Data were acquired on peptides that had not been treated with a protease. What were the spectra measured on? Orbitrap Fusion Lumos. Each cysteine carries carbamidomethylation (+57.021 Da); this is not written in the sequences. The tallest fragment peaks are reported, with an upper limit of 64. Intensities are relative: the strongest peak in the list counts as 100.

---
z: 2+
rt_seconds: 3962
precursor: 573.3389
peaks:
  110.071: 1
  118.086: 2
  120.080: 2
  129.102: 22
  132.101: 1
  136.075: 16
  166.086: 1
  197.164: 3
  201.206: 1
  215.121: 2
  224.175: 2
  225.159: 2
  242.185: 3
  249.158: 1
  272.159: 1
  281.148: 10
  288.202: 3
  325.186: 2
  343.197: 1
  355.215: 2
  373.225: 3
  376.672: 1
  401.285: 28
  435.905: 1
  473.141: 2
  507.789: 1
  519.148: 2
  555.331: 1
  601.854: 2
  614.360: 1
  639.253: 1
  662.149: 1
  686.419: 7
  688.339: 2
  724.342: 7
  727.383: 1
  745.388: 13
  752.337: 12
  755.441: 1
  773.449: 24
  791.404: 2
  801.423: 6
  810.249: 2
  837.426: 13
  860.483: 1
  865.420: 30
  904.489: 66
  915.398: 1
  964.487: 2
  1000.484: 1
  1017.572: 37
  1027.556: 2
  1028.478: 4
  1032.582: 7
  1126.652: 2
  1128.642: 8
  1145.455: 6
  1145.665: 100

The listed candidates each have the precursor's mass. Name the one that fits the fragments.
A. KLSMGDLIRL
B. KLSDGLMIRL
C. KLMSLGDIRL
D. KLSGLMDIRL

It's C: KLMSLGDIRL. Compare the matched b and y ions: 9 for A, 9 for B, 11 for C and 8 for D.

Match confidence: 0.99
Matched peaks:
mz,ion
132.101,y1
224.175,b2-H2O
225.159,b2-NH3
242.185,b2
288.202,y2
355.215,b3-H2O
373.225,b3
401.285,y3
507.789,b9(2+)
555.331,b5-H2O
686.419,y6
727.383,b7-H2O
745.388,b7
755.441,y7-H2O
773.449,y7
904.489,y8
1017.572,y9
1145.665,p
Looks chimeric with: GM(+15.99)DRYLIYV (2+), giving y1 118.086, y2 281.148, b5 639.253, b6 752.337, b7 865.420, b8 1028.478